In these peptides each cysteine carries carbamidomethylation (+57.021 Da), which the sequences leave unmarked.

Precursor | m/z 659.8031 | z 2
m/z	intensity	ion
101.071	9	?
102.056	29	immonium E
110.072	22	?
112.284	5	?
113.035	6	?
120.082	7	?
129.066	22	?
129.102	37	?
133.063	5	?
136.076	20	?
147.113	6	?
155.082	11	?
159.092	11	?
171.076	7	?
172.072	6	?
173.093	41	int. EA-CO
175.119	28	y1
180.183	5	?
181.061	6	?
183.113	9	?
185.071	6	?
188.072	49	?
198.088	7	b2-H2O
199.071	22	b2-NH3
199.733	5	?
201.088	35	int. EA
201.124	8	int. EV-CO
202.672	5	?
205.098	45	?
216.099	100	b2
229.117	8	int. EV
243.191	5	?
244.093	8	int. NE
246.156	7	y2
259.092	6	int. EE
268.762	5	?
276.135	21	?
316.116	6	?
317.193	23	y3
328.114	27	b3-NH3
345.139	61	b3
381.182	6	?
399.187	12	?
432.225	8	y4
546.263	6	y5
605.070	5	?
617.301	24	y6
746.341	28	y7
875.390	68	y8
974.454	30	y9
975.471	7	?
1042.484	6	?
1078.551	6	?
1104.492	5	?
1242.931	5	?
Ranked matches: {"TNEVEEANDAAR": "fairly confident, 90%"}
PTMs: none
Theoretical neutral mass: 1317.5797 Da
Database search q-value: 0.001
Measured neutral mass: 1317.592 Da
Order taken from the database: T1-N2

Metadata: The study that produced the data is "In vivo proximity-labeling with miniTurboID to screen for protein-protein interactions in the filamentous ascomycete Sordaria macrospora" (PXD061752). The sample was prepared from Sordaria macrospora. Sample details: material: mycelium, biotin affinity-enriched proteins; medium: Biomalt maize medium. Proteolytic enzyme: trypsin. The experiment used Q Exactive HF as its mass spectrometer. The software merged each recognised isotope cluster into one peak at charge 1.